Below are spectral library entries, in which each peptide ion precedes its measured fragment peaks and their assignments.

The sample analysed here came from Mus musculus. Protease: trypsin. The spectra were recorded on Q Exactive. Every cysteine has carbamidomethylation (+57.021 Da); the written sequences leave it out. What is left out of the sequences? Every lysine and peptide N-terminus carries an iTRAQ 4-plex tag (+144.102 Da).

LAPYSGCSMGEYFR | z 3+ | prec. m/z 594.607
104.053[0.098] immonium M
110.071[0.253]
120.081[0.188] immonium F
133.043[0.207] immonium C(cam)
136.076[0.470] immonium Y
143.082[0.072]
145.108[0.684] whole tag
145.114[0.090]
158.092[0.089] y1-NH3
159.092[0.083]
163.118[0.160]
175.119[0.388] y1
191.085[0.061]
214.082[0.096]
228.182[0.085]
230.198[0.202] a1
233.095[0.080]
246.156[0.098]
258.193[0.339] b1
283.144[0.089]
291.215[1.000]
305.161[0.113] y2-NH3
322.188[0.087] y2
329.231[0.418] b2
329.688[0.185]
341.231[0.061]
350.134[0.067] internal GEY
359.242[0.218]
396.159[0.156]
422.256[0.785]
426.283[0.104] b3
441.223[0.062]
462.287[0.109]
468.223[0.090] y3-NH3
472.293[0.084]
485.251[0.239] y3
490.282[0.296]
509.240[0.066]
535.340[0.535]
552.327[0.072]
561.353[0.123] a4
585.334[0.079]
589.347[0.368] b4
614.293[0.116] y4
625.350[0.122]
653.349[0.227]
658.370[0.135] b5-H2O
671.315[0.848] y5
672.416[0.091]
676.380[0.103] b5
687.359[0.079]
698.404[0.463]
714.372[0.087]
715.381[0.098]
733.400[0.097] b6
766.431[0.110]
802.355[0.264] y6
802.426[0.090]
827.460[0.066]
829.445[0.305]
889.387[0.380] y7
930.492[0.674]
1043.576[0.488]
1045.575[0.105]
Match confidence: 99%

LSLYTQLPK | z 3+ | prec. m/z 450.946
101.071[0.100] immonium Q
102.055[0.042]
110.071[0.121]
120.081[0.340]
129.066[0.035]
136.070[0.033]
136.076[0.513] immonium Y
145.109[0.331] whole tag
154.048[0.041]
158.092[0.066]
166.086[0.053]
169.134[0.044]
175.119[0.302]
183.113[0.030]
194.638[0.120] y2²⁺
197.129[0.065]
212.103[0.063] internal TQ-H2O
228.183[0.105]
230.114[0.043] internal TQ
230.199[0.056] a1
246.158[0.031]
246.192[0.032]
247.108[0.039]
249.160[0.051]
258.193[0.093] b1
288.204[0.036]
291.215[0.833] y1
301.199[0.071]
321.155[0.065]
327.214[0.040] b2-H2O
345.226[0.126] b2
352.710[0.034]
361.222[0.064]
370.257[0.053] y2-H2O
378.247[0.130]
388.268[1.000] y2
401.287[0.033]
402.247[0.053]
404.298[0.055]
409.220[0.035]
412.305[0.030]
416.738[0.045]
418.222[0.033]
428.300[0.050]
430.314[0.185] a3
434.218[0.110]
440.299[0.144] b3-H2O
458.310[0.537] b3
477.318[0.051]
489.262[0.052]
501.193[0.057]
501.355[0.050] y3
515.331[0.038]
529.282[0.029]
593.378[0.134] a4
614.279[0.051]
621.374[0.221] b4
678.396[0.035]
704.409[0.227] b5-H2O
721.436[0.034]
722.426[0.036] b5
739.446[0.039]
832.469[0.031] b6-H2O
850.477[0.038] b6
Match confidence: 99%

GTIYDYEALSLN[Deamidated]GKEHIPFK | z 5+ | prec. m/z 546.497
102.055[0.087] immonium E
110.071[0.211] immonium H
119.049[0.054]
120.081[0.106] immonium F
136.076[0.977] immonium Y
145.109[0.102] whole tag
157.134[0.131] internal AL-CO
159.092[0.064]
173.092[0.052] internal EA-CO
173.129[0.105] internal LS-CO
175.119[0.087]
185.129[0.057] internal AL
201.087[0.045] internal EA
201.123[0.057] internal LS
251.103[0.138] internal YD-CO
265.118[0.065] internal YE-CO
268.172[0.118] y3²⁺
279.098[0.086] internal YD
291.215[0.491] y1
293.113[0.076] internal YE
303.179[0.224] b2
342.186[0.057]
344.241[0.048]
356.180[0.050]
362.161[0.055]
372.237[0.111]
375.554[0.076]
385.255[0.046]
388.268[0.229] a3
398.252[0.057] b3-H2O
404.299[0.059]
405.204[0.058]
416.262[0.415] b3
433.199[0.236]
438.283[0.283] y2
442.241[0.065]
456.239[0.071]
459.269[0.051] internal GKE
498.784[0.060]
508.296[0.131]
512.781[0.054]
518.288[0.057]
533.333[0.049]
535.337[1.000] y3
551.331[0.062] a4
562.829[0.056]
574.295[0.056] internal N[Deamidated]GKE
576.826[0.114]
579.327[0.133] b4
596.327[0.050] internal GKEH
619.357[0.066]
622.374[0.182] y8²⁺
648.422[0.078] y4
679.888[0.156] y9²⁺
683.360[0.078]
694.354[0.743] b5
711.355[0.117]
779.945[0.069] y11²⁺
819.474[0.071]
824.439[0.090]
857.417[0.080] b6
911.470[0.087]
986.460[0.048] b7
1024.553[0.049]
Match confidence: 98%

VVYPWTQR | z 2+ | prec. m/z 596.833
102.055[0.038]
104.053[0.044]
110.071[0.129]
120.081[0.061]
130.065[0.046]
133.043[0.033]
136.076[0.124] immonium Y
145.109[0.703] whole tag
158.093[0.070] y1-NH3
159.092[0.071] immonium W
175.119[0.419] y1
216.183[0.250] a1
226.119[0.040]
230.113[0.069] internal TQ
244.178[0.502] b1
255.146[0.041]
256.144[0.066] internal PW-CO
270.109[0.103]
276.150[0.048]
284.139[0.111] internal PW
286.151[0.065] y2-NH3
291.215[0.231]
303.178[0.052] y2
315.251[0.053] a2
343.246[0.354] b2
363.200[0.038]
370.173[0.032]
375.219[0.074]
378.247[0.045]
385.187[0.081] internal PWT
387.199[0.103] y3-NH3
388.267[0.062]
404.226[0.058] y3
404.300[0.044]
462.268[0.105]
474.288[0.070]
478.315[0.147] a3
506.310[0.218] b3
513.247[0.047] internal PWTQ
516.327[0.065]
561.340[0.032]
590.306[0.075] y4
603.327[0.061]
624.310[0.039]
627.326[0.045]
643.331[0.035]
652.323[0.040]
669.348[0.041] y5-H2O
670.332[0.239] y5-NH3
675.359[0.041]
676.368[0.047]
687.358[1.000] y5
789.430[0.046]
823.431[0.065]
832.411[0.044] y6-H2O
833.397[0.114] y6-NH3
850.422[0.578] y6
902.418[0.049]
905.465[0.041]
949.490[0.875] y7
1004.532[0.038]
1047.549[0.045]
1048.559[0.906]
1094.548[0.047]
Match confidence: 99%

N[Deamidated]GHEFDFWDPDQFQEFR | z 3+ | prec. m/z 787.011
102.055[0.084] immonium E
110.071[0.109] immonium H
120.081[0.747] immonium F
130.065[0.307]
132.081[0.090]
136.076[0.085]
145.109[0.162] whole tag
158.092[0.100] y1-NH3
159.092[0.766] immonium W
175.119[0.384] y1
185.092[0.260] internal DP-CO
187.071[0.270]
201.123[0.179]
203.143[0.108]
213.087[0.225] internal DP
213.615[0.137]
216.098[0.129] internal DQ-CO
227.612[0.092] b3²⁺
231.113[0.113]
231.138[0.534]
244.093[0.088] internal DQ
260.136[0.106] b1
272.124[0.083]
274.180[0.121]
276.134[0.082] internal QF
278.135[0.116]
285.087[0.099]
291.214[0.109]
292.133[0.300] b4²⁺
300.119[0.711]
302.175[0.309]
305.161[0.108] y2-NH3
322.187[0.384] y2
341.145[0.238] internal PDQ
351.670[0.082]
365.666[0.108] b5²⁺
385.209[0.114]
408.212[0.086]
413.203[0.113]
414.175[0.087] b6-H2O²⁺
423.181[0.903] b6²⁺
426.222[0.447] a3
451.230[0.136] y3
454.217[0.520] b3
555.264[0.084] a4
579.289[0.152] y4
583.259[0.529] b4
726.358[0.276] y5
730.329[0.137] b5
837.387[0.193] y6-NH3
845.355[0.812] b6
854.416[0.543] y6
886.448[0.140]
969.444[0.299] y7
992.421[0.150] b7
1056.555[0.190]
1057.560[0.258]
1066.495[1.000] y8
1157.605[0.240]
1158.606[0.502]
1181.523[0.104] y9
1270.689[0.088]
1271.694[0.227]
1342.731[0.125]
Match confidence: 99%